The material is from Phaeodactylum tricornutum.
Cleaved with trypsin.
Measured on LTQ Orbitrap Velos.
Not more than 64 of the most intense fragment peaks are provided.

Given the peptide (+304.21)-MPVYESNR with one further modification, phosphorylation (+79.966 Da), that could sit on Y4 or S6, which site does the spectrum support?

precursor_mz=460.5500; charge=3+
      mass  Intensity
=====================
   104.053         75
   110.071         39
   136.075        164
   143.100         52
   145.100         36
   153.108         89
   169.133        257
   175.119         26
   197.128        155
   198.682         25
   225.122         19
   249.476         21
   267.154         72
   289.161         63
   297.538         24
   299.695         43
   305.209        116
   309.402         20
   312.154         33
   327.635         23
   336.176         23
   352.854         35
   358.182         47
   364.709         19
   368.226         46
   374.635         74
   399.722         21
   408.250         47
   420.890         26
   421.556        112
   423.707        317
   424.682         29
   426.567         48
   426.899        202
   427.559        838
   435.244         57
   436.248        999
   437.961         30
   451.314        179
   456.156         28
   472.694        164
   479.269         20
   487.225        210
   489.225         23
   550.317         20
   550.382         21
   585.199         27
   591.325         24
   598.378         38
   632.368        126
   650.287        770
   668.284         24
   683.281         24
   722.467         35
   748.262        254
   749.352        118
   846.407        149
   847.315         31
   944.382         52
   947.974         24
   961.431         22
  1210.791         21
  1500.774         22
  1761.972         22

site: S6 | peptide: (+304.21)-MPVYES(+79.97)NR. Modification at S6 explains y3 at 456.156 and y4 at 585.199; modification at Y4 does not.

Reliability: secure, 99%
Peak identities: y1 at 175.119 | y2 at 289.161 | y3 at 456.156 | y4 at 585.199 | y5 at 748.262 | y5++ at 374.635 | y7 at 944.382 | y7++ at 472.694 | b1 at 436.248 | b3 at 632.368 | y3-H3PO4 at 358.182 | y4-H3PO4 at 487.225 | y5-H3PO4 at 650.287 | y6-H3PO4 at 749.352 | y7-H3PO4 at 846.407 | y7-H3PO4++ at 423.707 | a1 at 408.250 | int PV-CO at 169.133 | int PV at 197.128 | imm(M) at 104.053 | imm(Y) at 136.075 | tag ion at 305.209